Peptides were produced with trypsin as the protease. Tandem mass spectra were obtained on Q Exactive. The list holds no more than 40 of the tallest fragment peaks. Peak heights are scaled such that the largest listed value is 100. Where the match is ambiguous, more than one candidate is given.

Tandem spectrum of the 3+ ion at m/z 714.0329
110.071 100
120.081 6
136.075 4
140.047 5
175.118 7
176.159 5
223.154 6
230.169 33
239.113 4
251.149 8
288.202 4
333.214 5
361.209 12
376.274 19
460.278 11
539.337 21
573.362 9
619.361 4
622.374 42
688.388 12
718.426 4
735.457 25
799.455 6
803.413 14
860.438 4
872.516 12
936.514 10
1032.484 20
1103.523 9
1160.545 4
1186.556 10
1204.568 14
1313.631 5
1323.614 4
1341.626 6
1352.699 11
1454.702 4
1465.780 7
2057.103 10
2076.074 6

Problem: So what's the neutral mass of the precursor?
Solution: 2139.077 Da, where the mass equals 3 times (m/z − 1.00728).

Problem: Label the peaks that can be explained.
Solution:
  110.07 immonium H
  136.08 immonium Y
  223.15 int HL-CO
  230.17 cleaved tag
  239.11 int TH
  251.15 int HL
  333.21 a1
  361.21 b1
  376.27 y1
  460.28 b2
  539.34 y2
  573.36 b3
  622.37 y3-CH4SO
  688.39 b4
  735.46 y4-CH4SO
  799.46 y4
  803.41 b5
  860.44 b6
  872.52 y5-CH4SO
  936.51 y5
  1032.48 b8
  1103.52 b9
  1186.56 b10-H2O
  1204.57 b10
  1313.63 a11
  1323.61 b11-H2O
  1341.63 b11
  1454.70 b12

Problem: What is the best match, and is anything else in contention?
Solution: (+229.16)-MVLDDGGDATHLM(+15.99)YK(+229.16) 99%

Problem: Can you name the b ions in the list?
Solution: b1, b2, b3, b4, b5, b6, b8, b9, b10, b11 and b12.

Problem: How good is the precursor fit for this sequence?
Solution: Referenced to the computed m/z of 714.0321, the error is +1.1 ppm.

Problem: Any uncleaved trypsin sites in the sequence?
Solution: None were missed.

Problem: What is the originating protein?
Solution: Adenosylhomocysteinase (NEMVEDRAFT_v1g192745, A7SRK8), residues 174 to 188.